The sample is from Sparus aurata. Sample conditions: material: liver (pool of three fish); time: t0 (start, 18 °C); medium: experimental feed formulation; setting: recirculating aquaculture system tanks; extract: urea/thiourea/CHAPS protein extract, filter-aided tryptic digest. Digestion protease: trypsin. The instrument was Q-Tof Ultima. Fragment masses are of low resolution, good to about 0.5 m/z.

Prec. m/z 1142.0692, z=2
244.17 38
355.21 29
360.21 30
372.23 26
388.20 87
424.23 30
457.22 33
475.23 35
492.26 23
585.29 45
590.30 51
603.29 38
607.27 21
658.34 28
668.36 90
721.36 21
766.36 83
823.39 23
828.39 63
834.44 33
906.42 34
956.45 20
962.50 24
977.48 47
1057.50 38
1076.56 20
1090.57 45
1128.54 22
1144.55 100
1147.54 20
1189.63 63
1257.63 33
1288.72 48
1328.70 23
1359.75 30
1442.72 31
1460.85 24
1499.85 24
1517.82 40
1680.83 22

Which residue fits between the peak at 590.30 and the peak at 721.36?
The peaks are 131.06 apart, matching methionine (M) with residue mass 131.04.

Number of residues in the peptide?
Number of residues: 20.

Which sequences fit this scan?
{"[Gln->pyro-Glu]-QYISQYGTAVVQQLMSMQPK": "99%"}

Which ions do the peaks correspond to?
y2 244.17
y3-NH3 355.21
a3 360.21
y3 372.23
b3 388.20
b4-H2O 457.22
b4 475.23
b5-H2O 585.29
y5 590.30
b5 603.29
y6 721.36
b6 766.36
b7 823.39
y7 834.44
b8-H2O 906.42
y8 962.50
b9-H2O 977.48
b10-H2O 1076.56
y9 1090.57
y10 1189.63
y11 1288.72
y12 1359.75
y13 1460.85
y14-H2O 1499.85
y14 1517.82
y15 1680.83

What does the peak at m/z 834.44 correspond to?
Ion y7 is the peak at m/z 834.44: the last 7 residues (LMSMQPK), charge 1+.